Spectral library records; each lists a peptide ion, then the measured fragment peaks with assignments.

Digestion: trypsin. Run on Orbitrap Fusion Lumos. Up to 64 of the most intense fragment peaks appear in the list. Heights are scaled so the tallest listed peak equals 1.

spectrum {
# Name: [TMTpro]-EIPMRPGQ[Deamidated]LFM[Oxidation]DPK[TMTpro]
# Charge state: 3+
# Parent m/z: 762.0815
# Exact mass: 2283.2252
mass/charge | Intensity | Ion
205.436 | 0.037 | 
226.819 | 0.565 | 
230.170 | 0.150 | 
243.371 | 0.036 | 
305.214 | 0.072 | cleaved tag
319.209 | 0.036 | 
323.224 | 0.089 | 
369.534 | 0.035 | 
387.237 | 0.057 | 
388.290 | 0.053 | 
391.244 | 0.040 | 
392.254 | 0.044 | 
393.251 | 0.069 | 
405.573 | 0.030 | 
434.257 | 0.183 | b1+
451.320 | 0.069 | y1+
452.275 | 0.064 | 
466.269 | 0.052 | b5++
519.344 | 0.055 | a2+
546.354 | 0.111 | 
547.342 | 0.161 | b2+
548.372 | 0.817 | y2+
595.345 | 0.034 | 
607.831 | 0.057 | b8++
639.213 | 0.031 | 
663.402 | 0.048 | y3+
723.908 | 0.281 | 
740.412 | 0.098 | 
740.749 | 1.000 | parent-CH4SO+++
755.406 | 0.053 | y10++
809.937 | 0.043 | 
817.108 | 0.042 | 
836.429 | 0.050 | 
836.936 | 0.538 | 
868.931 | 0.212 | b12++
869.444 | 0.148 | y12++
914.510 | 0.070 | b5-NH3+
996.047 | 0.065 | 
996.536 | 0.041 | 
1030.055 | 0.173 | 
1032.056 | 0.325 | 
1064.064 | 0.169 | 
1126.539 | 0.043 | 
1155.998 | 0.043 | 
1223.640 | 0.046 | 
1239.616 | 0.043 | y8-NH3+
1289.682 | 0.038 | 
1511.732 | 0.077 | 
1515.743 | 0.160 | 
1517.753 | 0.134 | 
1582.751 | 0.038 | 
1672.875 | 0.178 | b12-CH4SO+
1736.860 | 0.061 | b12+
1897.993 | 0.041 | 
1905.989 | 0.047 | 
1909.974 | 0.044 | 
}
Confidence: good

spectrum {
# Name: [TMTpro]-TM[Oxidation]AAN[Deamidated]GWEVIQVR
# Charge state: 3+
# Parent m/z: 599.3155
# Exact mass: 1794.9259
mass/charge | Intensity | Ion
159.091 | 0.376 | imm W
175.119 | 0.120 | y1+
226.817 | 1.000 | 
226.833 | 0.259 | 
233.306 | 0.041 | 
268.146 | 0.271 | 
274.187 | 0.063 | y2+
277.152 | 0.073 | 
304.834 | 0.047 | 
308.430 | 0.044 | 
317.131 | 0.045 | 
331.527 | 0.044 | 
341.243 | 0.079 | 
385.172 | 0.047 | 
385.218 | 0.075 | y3-NH3+
388.251 | 0.124 | 
402.244 | 0.142 | y3+
406.261 | 0.168 | b1+
451.286 | 0.053 | 
451.318 | 0.276 | 
454.327 | 0.068 | 
457.249 | 0.059 | 
477.056 | 0.047 | 
489.300 | 0.076 | b2-CH4SO+
495.247 | 0.074 | 
502.404 | 0.050 | 
515.330 | 0.261 | y4+
553.295 | 0.411 | b2+
560.337 | 0.070 | b3-CH4SO+
562.353 | 0.046 | 
596.337 | 0.104 | a3+
614.397 | 0.376 | y5+
624.332 | 0.465 | b3+
631.372 | 0.078 | b4-CH4SO+
638.346 | 0.068 | 
695.366 | 0.199 | b4+
726.428 | 0.056 | 
743.440 | 0.490 | y6+
745.414 | 0.067 | 
775.426 | 0.102 | 
795.357 | 0.045 | 
821.411 | 0.077 | 
821.928 | 0.051 | 
867.416 | 0.208 | b6+
904.711 | 0.049 | 
929.520 | 0.130 | y7+
986.547 | 0.100 | y8+
987.536 | 0.087 | 
1101.568 | 0.238 | y9+
1172.610 | 0.052 | y10+
1285.719 | 0.050 | 
}
Confidence: good

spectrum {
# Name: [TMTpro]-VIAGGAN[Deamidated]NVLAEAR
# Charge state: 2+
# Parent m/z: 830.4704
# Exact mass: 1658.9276
mass/charge | Intensity | Ion
175.118 | 0.136 | y1+
226.822 | 0.945 | 
230.170 | 0.053 | 
233.179 | 0.050 | 
246.156 | 0.247 | y2+
289.198 | 0.043 | 
305.213 | 0.184 | cleaved tag
375.198 | 0.049 | y3+
376.286 | 0.227 | a1+
404.282 | 0.666 | b1+
419.426 | 0.045 | 
446.233 | 0.046 | y4+
458.807 | 0.045 | 
476.954 | 0.046 | 
479.271 | 0.046 | 
489.370 | 0.051 | a2+
517.367 | 0.277 | b2+
551.314 | 0.176 | 
559.320 | 0.082 | y5+
588.401 | 0.139 | b3+
613.234 | 0.043 | 
745.247 | 0.067 | 
755.398 | 0.065 | y7-NH3+
772.428 | 0.620 | y7+
887.466 | 0.056 | 
888.512 | 0.126 | b7+
1002.549 | 0.095 | b8+
1015.518 | 0.071 | y10+
1072.537 | 0.254 | y11+
1101.621 | 0.116 | b9+
1143.573 | 0.448 | y12+
1190.788 | 0.046 | 
1256.654 | 0.666 | y13+
1256.817 | 0.053 | 
1355.728 | 0.099 | 
1355.932 | 0.046 | 
1414.785 | 0.049 | b12+
1430.770 | 0.122 | 
1454.337 | 0.046 | 
1481.771 | 0.095 | 
1484.793 | 0.056 | 
1498.796 | 1.000 | 
1502.806 | 0.961 | 
1504.814 | 0.471 | 
1530.804 | 0.068 | 
1576.148 | 0.047 | 
}
Confidence: firm

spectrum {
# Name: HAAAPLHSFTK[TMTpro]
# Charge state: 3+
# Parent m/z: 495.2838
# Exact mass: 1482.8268
mass/charge | Intensity | Ion
110.071 | 0.186 | imm H
175.118 | 0.142 | 
209.103 | 0.067 | b2+
226.822 | 0.138 | 
229.129 | 0.061 | 
230.170 | 0.060 | 
246.155 | 1.000 | 
276.166 | 0.018 | 
280.139 | 0.024 | b3+
305.214 | 0.038 | cleaved tag
322.220 | 0.022 | 
323.224 | 0.193 | 
344.154 | 0.016 | 
349.689 | 0.029 | b7++
351.177 | 0.070 | b4+
376.287 | 0.026 | 
393.204 | 0.018 | b8++
404.281 | 0.064 | 
419.240 | 0.017 | 
451.321 | 0.053 | y1+
453.259 | 0.025 | y5-H2O++
460.251 | 0.046 | 
462.267 | 0.020 | y5++
499.309 | 0.018 | 
512.809 | 0.024 | 
513.310 | 0.084 | 
533.318 | 0.019 | a6+
541.293 | 0.020 | 
552.365 | 0.058 | y2+
558.328 | 0.017 | y7-H2O++
561.313 | 0.087 | b6+
562.842 | 0.020 | 
581.821 | 0.060 | 
584.362 | 0.019 | 
619.858 | 0.075 | 
620.357 | 0.385 | 
628.348 | 0.040 | 
656.361 | 0.039 | 
662.366 | 0.070 | 
664.369 | 0.210 | 
664.871 | 0.304 | 
665.371 | 0.315 | y10-NH3++
699.435 | 0.035 | y3+
786.465 | 0.071 | y4+
836.432 | 0.027 | 
870.492 | 0.018 | 
917.489 | 0.038 | 
1005.517 | 0.050 | 
1007.515 | 0.067 | 
1078.579 | 0.022 | 
1081.577 | 0.022 | 
1082.582 | 0.077 | 
1083.583 | 0.108 | 
1084.585 | 0.136 | 
1155.592 | 0.040 | 
1157.584 | 0.032 | 
1162.581 | 0.035 | 
1170.607 | 0.117 | 
1172.616 | 0.175 | 
1174.617 | 0.214 | 
1176.617 | 0.100 | 
1200.613 | 0.033 | 
1202.617 | 0.034 | 
1204.613 | 0.027 | 
}
Confidence: firm